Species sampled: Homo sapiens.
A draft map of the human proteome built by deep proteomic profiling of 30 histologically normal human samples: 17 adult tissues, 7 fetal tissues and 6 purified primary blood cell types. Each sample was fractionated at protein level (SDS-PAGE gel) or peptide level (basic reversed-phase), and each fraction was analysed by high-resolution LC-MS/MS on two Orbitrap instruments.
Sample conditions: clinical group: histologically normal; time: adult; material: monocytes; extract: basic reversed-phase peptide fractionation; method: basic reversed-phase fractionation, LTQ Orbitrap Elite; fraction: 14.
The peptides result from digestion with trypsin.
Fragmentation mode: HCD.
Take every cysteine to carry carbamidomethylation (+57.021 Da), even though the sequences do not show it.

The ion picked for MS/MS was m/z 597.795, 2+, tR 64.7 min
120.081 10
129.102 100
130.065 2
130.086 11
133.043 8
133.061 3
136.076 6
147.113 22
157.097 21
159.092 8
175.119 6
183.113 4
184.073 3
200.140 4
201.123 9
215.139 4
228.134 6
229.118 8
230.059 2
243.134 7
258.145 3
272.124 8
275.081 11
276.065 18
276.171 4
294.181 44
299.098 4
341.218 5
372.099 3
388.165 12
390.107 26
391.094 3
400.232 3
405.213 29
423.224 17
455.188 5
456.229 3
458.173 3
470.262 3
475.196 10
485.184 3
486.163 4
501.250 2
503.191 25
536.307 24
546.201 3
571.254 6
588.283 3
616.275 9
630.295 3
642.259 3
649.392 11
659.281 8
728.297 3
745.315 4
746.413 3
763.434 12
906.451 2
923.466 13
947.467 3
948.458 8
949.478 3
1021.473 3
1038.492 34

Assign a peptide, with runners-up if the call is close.
(carb)-IDCNLLEFK - confident

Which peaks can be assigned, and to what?
- 147.113: y1
- 294.181: y2
- 423.224: y3
- 536.307: y4
- 649.392: y5
- 763.434: y6
- 923.466: y7
- 1038.492: y8
- 157.097: b1
- 272.124: b2
- 546.201: b4
- 659.281: b5
- 130.086: y1-NH3
- 276.171: y2-H2O
- 405.213: y3-H2O
- 746.413: y6-NH3
- 1021.473: y8-NH3
- 642.259: b5-NH3
- 129.102: a1
- 200.140: internal NL-CO
- 215.139: internal LE-CO
- 228.134: internal NL
- 243.134: internal LE
- 275.081: internal CN
- 276.065: internal DC
- 341.218: internal NLL
- 388.165: internal CNL
- 390.107: internal DCN
- 470.262: internal NLLE
- 501.250: internal CNLL
- 503.191: internal DCNL
- 120.081: imm(F)
- 133.043: imm(C(cam))

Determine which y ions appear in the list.
y1, y2, y3, y4, y5, y6, y7 and y8.

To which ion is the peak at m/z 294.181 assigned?
m/z 294.181 is identified as y2, representing the last 2 residues (FK), charge 1+.